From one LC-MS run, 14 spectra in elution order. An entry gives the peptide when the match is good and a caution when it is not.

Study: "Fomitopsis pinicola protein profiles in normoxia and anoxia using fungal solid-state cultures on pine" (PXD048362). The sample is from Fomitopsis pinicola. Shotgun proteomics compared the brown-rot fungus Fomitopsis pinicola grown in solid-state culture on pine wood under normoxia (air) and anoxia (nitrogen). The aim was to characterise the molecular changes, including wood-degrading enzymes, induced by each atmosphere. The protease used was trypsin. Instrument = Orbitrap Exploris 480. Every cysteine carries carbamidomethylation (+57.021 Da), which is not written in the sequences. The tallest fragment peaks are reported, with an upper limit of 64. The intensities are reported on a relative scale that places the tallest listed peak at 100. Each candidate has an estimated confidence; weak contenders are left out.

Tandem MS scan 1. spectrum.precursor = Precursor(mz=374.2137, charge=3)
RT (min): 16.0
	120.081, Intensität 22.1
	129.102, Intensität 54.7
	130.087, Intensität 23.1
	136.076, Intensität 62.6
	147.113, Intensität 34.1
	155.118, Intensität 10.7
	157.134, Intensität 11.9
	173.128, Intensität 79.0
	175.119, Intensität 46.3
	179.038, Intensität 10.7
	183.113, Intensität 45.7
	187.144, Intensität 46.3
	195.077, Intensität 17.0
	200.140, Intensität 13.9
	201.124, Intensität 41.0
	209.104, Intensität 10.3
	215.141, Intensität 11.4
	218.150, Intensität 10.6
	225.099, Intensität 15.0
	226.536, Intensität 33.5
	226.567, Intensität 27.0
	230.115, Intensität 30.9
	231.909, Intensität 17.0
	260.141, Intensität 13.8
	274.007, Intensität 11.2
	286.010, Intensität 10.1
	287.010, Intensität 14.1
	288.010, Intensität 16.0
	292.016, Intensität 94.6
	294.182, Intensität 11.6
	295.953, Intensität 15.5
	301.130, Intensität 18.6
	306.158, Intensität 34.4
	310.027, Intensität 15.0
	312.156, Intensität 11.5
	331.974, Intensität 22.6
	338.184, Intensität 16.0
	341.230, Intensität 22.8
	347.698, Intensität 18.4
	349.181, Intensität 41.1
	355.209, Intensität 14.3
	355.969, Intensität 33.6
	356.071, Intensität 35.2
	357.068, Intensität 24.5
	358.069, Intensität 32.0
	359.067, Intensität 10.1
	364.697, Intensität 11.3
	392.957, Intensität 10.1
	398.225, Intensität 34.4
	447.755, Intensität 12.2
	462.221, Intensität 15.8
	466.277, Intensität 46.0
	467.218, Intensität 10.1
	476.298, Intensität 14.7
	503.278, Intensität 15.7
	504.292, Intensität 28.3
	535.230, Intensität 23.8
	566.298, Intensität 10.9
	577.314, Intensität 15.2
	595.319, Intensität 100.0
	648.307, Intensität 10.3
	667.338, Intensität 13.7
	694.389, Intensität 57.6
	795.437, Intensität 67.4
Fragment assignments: 129.102 = y1-H2O | 130.087 = y1-NH3 | 136.076 = immonium Y | 147.113 = y1 | 200.140 = y2-H2O | 201.124 = y2-NH3 | 218.150 = y2 | 338.184 = y3-NH3 | 341.230 = b3 | 355.209 = y3 | 476.298 = a4 | 504.292 = b4
Best hit: RLAYVYHAK
Confidence in the match: fairly high, 90%
Could also be: n/a
Another precursor seems to contribute: TQVTVEYRK (3+), giving 230.115 = b2 | 466.277 = y3 | 595.319 = y4 | 694.389 = y5 | 795.437 = y6

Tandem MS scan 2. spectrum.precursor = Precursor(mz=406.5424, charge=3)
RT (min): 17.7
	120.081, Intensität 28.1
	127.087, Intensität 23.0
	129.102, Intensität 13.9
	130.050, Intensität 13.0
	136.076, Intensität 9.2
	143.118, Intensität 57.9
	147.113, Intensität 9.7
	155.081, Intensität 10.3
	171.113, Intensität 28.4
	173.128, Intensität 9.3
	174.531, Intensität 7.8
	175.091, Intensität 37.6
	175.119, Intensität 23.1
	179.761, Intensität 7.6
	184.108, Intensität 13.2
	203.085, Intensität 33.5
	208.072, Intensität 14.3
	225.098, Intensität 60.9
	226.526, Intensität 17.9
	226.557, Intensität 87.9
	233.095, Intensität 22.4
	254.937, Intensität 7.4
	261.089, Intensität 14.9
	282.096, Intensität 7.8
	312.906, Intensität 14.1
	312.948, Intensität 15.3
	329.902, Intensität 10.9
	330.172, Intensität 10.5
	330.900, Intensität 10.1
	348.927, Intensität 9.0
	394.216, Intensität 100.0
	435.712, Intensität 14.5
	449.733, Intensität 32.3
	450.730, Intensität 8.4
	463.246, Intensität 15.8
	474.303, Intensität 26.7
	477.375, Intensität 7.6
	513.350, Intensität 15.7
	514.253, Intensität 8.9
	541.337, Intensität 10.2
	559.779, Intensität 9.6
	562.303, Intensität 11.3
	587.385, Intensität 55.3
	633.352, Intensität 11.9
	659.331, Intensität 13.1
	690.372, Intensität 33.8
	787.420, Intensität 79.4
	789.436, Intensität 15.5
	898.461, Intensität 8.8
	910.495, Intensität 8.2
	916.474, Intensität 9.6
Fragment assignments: 129.102 = y1-H2O | 143.118 = a2 | 147.113 = y1 | 171.113 = b2 | 394.216 = y7(2+) | 449.733 = y8-H2O(2+) | 463.246 = y3 | 559.779 = y10(2+) | 633.352 = y5 | 690.372 = y6 | 787.420 = y7 | 898.461 = y8-H2O | 916.474 = y8
Best hit: VAMEPGAVCRK
Confidence in the match: high, 99%
Could also be: n/a

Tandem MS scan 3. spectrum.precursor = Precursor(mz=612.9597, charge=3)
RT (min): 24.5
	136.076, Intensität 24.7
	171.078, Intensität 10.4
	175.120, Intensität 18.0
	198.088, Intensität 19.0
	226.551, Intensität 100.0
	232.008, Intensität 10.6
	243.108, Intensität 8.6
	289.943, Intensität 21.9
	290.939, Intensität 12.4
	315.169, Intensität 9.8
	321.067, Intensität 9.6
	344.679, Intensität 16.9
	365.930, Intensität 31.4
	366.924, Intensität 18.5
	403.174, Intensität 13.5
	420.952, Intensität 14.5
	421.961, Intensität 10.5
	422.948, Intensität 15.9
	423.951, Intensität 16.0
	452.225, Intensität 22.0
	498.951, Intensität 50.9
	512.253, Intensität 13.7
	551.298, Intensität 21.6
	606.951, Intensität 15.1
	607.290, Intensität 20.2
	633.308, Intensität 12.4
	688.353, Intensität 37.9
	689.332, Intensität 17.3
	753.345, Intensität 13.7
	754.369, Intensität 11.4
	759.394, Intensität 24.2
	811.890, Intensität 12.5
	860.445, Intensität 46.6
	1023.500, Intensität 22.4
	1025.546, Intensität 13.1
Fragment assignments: 136.076 = immonium Y | 175.120 = y1 | 198.088 = b2-H2O | 243.108 = internal NQ | 315.169 = b3 | 344.679 = y5(2+) | 452.225 = y3 | 512.253 = y8(2+) | 551.298 = y4 | 606.951 = p-H2O(3+) | 607.290 = p-NH3(3+) | 633.308 = y10(2+) | 688.353 = y5 | 753.345 = y12-NH3(2+) | 759.394 = y6 | 860.445 = y7 | 1023.500 = y8
Best hit: QSVQENQYTAHVYNR
Confidence in the match: high, 99%
Could also be: n/a

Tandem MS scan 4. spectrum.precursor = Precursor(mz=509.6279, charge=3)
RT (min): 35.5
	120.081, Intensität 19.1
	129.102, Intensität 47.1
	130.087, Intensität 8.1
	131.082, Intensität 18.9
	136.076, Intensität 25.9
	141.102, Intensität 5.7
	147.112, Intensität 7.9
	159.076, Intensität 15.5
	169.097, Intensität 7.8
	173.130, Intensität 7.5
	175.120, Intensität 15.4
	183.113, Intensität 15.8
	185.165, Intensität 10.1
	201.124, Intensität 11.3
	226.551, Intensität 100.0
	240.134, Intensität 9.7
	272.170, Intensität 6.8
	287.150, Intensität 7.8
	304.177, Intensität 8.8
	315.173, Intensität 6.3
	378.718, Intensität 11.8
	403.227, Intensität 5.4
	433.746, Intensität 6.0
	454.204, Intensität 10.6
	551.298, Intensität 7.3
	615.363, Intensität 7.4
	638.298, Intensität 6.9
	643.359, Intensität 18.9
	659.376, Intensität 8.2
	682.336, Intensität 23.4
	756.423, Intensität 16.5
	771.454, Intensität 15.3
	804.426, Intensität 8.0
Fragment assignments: 120.081 = immonium F | 129.102 = y1-H2O | 130.087 = y1-NH3 | 147.112 = y1 | 287.150 = b2-NH3 | 304.177 = b2 | 378.718 = y7(2+) | 615.363 = a5 | 643.359 = b5 | 659.376 = y6 | 756.423 = y7 | 771.454 = b6
Best hit: FRLPEKPAELAQK
Confidence in the match: fairly high, 90%
Could also be: n/a

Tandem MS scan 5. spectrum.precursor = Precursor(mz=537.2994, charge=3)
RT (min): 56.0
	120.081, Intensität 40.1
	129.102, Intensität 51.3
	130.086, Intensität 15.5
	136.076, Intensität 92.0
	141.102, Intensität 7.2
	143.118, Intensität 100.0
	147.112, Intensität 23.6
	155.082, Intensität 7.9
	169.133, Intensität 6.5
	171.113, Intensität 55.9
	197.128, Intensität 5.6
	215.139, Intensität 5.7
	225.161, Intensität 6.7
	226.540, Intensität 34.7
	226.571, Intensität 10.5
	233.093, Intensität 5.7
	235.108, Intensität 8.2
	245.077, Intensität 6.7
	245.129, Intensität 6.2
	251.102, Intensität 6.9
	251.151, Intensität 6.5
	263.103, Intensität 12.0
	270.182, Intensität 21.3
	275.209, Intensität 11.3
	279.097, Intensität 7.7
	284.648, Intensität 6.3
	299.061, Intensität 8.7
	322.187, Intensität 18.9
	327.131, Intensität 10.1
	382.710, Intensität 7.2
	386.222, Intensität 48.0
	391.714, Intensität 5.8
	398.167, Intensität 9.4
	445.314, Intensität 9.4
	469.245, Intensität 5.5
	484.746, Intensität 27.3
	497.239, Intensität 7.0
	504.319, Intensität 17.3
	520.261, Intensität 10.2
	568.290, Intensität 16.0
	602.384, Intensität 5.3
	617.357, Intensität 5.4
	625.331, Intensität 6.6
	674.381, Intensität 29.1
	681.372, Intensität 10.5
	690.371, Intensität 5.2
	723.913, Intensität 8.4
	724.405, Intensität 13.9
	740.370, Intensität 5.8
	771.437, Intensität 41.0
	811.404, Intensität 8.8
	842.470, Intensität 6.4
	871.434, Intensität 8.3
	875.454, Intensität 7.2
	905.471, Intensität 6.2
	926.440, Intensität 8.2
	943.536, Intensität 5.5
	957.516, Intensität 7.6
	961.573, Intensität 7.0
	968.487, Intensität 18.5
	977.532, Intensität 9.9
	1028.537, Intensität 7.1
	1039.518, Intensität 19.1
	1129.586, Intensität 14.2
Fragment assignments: 120.081 = immonium F | 129.102 = y1-H2O | 130.086 = y1-NH3 | 136.076 = immonium Y | 147.112 = y1 | 251.102 = a2 | 279.097 = b2 | 504.319 = y4 | 723.913 = y12(2+) | 961.573 = y8
Best hit: YDEIKDKLTPFLK
Confidence in the match: medium, 65%
Could also be: YDEIKDKLTPFIK [very low, 20%]

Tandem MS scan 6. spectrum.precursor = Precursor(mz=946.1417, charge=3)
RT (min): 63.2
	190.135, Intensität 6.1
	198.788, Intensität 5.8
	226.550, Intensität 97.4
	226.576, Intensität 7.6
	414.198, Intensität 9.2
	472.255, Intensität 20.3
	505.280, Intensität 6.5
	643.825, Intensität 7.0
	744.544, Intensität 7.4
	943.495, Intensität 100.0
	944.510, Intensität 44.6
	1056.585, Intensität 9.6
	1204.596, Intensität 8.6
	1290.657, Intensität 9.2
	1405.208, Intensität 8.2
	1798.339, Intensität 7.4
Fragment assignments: 414.198 = b5 | 472.255 = y9(2+) | 505.280 = y4 | 943.495 = y9 | 1056.585 = y10 | 1290.657 = y12
Best hit: VDAGAVDQLKGETYVSM(+15.99)LPGGQVTTQR
Confidence in the match: low, 60%
Could also be: n/a

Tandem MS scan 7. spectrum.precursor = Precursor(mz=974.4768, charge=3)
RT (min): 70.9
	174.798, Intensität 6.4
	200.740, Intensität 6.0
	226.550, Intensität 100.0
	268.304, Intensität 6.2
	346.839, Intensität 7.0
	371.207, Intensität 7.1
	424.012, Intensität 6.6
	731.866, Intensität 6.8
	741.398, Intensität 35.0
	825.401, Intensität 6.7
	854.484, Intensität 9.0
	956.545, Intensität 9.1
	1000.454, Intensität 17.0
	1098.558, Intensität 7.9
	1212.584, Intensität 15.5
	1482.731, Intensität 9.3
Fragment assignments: 371.207 = y6(2+) | 741.398 = y6 | 854.484 = y7 | 1000.454 = b9 | 1212.584 = y10
Best hit: GHYQQLSADPNSLANLDQDLPNNLQR
Confidence in the match: low, 60%
Could also be: n/a

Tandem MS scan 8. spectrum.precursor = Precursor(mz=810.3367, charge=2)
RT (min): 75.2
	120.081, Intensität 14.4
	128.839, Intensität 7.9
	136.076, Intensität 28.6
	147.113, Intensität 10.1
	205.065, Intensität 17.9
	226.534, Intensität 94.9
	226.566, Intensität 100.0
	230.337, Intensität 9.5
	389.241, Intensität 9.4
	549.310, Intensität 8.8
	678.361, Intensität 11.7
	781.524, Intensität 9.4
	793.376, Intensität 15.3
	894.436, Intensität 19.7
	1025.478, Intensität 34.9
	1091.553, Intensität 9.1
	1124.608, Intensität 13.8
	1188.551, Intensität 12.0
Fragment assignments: 120.081 = immonium F | 136.076 = immonium Y | 549.310 = y5 | 678.361 = y6 | 793.376 = y7 | 894.436 = y8 | 1025.478 = y9 | 1188.551 = y10
Best hit: DSNDYMTDELGFGR
Confidence in the match: fairly high, 90%
Could also be: n/a

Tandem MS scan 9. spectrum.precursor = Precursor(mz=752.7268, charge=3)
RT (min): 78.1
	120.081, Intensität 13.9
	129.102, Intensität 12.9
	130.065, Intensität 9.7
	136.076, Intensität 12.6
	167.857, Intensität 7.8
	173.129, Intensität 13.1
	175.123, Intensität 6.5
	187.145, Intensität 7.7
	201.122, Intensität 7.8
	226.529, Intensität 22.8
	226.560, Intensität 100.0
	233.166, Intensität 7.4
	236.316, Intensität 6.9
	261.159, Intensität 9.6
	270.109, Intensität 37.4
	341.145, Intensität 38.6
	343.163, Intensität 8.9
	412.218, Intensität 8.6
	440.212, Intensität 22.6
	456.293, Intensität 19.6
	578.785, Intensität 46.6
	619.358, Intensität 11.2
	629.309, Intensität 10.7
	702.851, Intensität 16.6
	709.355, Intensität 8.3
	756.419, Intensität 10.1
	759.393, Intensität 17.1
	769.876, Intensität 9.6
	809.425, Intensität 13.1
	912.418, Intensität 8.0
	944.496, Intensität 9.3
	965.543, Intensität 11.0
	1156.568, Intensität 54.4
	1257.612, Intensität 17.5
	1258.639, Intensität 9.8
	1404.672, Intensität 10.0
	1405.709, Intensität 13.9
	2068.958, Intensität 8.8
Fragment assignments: 120.081 = immonium F | 136.076 = immonium Y | 173.129 = a2 | 201.122 = b2 | 233.166 = internal IF-CO | 261.159 = internal IF | 270.109 = internal PGD | 341.145 = internal PGDA | 343.163 = internal GDAV | 440.212 = internal PGDAV | 456.293 = y4 | 578.785 = y10(2+) | 619.358 = y5 | 629.309 = y11(2+) | 702.851 = y12(2+) | 756.419 = y6 | 759.393 = y13(2+) | 944.496 = y8 | 1156.568 = y10 | 1257.612 = y11 | 1404.672 = y12
Best hit: LSPGDAVVIFTPDSTHYPIAR
Confidence in the match: fairly high, 90%
Could also be: n/a

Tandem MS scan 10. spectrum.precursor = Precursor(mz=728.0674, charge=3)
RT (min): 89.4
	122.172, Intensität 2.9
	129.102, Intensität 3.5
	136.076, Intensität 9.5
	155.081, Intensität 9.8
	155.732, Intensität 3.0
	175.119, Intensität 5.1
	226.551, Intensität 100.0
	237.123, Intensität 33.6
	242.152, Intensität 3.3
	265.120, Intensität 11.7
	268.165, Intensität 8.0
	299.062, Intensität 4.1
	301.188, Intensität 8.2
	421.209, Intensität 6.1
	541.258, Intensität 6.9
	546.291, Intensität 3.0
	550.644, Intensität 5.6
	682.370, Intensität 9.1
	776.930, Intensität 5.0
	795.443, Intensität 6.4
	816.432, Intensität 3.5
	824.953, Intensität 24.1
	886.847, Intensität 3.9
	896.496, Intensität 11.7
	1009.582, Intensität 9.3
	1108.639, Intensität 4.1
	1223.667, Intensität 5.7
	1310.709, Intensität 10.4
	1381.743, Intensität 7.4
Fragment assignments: 136.076 = immonium Y | 155.081 = internal PG | 175.119 = y1 | 237.123 = a2 | 242.152 = internal QL | 265.120 = b2 | 268.165 = internal GLP | 421.209 = b4 | 682.370 = y5 | 795.443 = y6 | 816.432 = y15-NH3(2+) | 824.953 = y15(2+) | 896.496 = y7 | 1009.582 = y8 | 1108.639 = y9 | 1223.667 = y10 | 1310.709 = y11 | 1381.743 = y12
Best hit: TYVGLPGLASDVLTLHEQLR
Confidence in the match: high, 99%
Could also be: n/a

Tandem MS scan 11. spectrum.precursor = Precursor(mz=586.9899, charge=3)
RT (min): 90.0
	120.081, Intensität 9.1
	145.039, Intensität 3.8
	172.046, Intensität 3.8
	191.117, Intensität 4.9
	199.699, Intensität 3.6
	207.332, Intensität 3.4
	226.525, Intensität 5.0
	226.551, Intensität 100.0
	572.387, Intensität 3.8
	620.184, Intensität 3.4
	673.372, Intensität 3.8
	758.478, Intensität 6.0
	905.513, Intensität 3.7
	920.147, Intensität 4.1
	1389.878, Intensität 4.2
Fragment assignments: 120.081 = immonium F | 572.387 = y5 | 673.372 = y11(2+) | 758.478 = y6
Best hit: ISVNPDDLFWAVVRK
Confidence in the match: low, 60%
Could also be: n/a

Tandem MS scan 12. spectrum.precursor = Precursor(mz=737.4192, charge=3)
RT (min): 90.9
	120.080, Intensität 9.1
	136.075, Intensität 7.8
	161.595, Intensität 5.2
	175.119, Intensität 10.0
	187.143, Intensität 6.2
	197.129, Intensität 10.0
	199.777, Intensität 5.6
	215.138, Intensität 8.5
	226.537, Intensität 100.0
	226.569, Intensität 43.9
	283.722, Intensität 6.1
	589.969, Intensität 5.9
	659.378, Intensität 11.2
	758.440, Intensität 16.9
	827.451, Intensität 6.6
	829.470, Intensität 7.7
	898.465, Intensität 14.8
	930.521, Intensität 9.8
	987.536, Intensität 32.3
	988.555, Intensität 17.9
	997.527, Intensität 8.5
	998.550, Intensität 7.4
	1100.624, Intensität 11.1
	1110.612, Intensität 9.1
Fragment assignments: 175.119 = y1 | 659.378 = y5 | 758.440 = y6 | 829.470 = y7 | 898.465 = b8 | 930.521 = y8 | 987.536 = y9 | 997.527 = b9 | 1100.624 = y10 | 1110.612 = b10
Best hit: VLQDKENAVLIGTAVEELIR
Confidence in the match: fairly high, 90%
Could also be: n/a

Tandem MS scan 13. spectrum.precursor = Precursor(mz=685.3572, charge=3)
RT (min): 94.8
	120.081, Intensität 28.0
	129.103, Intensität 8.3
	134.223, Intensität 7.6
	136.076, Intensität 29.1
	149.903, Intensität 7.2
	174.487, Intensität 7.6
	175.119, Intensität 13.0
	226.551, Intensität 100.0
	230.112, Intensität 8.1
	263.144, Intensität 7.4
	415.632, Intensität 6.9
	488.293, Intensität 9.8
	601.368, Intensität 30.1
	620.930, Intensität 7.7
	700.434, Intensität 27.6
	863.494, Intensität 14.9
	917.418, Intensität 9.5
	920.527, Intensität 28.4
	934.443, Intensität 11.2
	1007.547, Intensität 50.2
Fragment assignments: 120.081 = immonium F | 136.076 = immonium Y | 175.119 = y1 | 230.112 = internal QT | 601.368 = y5 | 700.434 = y6 | 863.494 = y7 | 917.418 = b8-NH3 | 920.527 = y8 | 934.443 = b8 | 1007.547 = y9
Best hit: FDQKDAQTLSGYVLEALR
Confidence in the match: fairly high, 90%
Could also be: n/a

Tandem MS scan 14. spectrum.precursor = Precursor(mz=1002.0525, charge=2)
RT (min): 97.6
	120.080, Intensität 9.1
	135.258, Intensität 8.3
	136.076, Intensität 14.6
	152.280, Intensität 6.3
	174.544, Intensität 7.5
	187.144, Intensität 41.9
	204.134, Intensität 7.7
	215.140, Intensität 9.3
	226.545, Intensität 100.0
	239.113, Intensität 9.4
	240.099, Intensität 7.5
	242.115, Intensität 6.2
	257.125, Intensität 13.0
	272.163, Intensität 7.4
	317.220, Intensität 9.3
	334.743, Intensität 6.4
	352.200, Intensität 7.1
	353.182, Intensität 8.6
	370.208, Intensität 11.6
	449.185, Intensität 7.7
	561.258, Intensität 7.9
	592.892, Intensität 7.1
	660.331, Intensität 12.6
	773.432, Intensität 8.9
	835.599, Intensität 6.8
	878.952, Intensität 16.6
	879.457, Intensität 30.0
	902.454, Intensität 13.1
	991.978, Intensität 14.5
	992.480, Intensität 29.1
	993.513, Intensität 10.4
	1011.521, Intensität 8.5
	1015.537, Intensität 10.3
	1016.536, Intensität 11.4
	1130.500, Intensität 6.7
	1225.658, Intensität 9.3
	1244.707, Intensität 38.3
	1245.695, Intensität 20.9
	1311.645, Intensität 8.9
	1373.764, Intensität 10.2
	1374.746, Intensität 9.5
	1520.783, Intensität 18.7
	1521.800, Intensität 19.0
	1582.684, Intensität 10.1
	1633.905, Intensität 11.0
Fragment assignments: 120.080 = immonium F | 239.113 = b2-H2O | 240.099 = b2-NH3 | 257.125 = b2 | 352.200 = b3-H2O | 353.182 = b3-NH3 | 370.208 = b3 | 1244.707 = y11 | 1373.764 = y12 | 1633.905 = y14
Best hit: QQIIFEPSEVVAFQLVR
Confidence in the match: fairly high, 90%
Could also be: n/a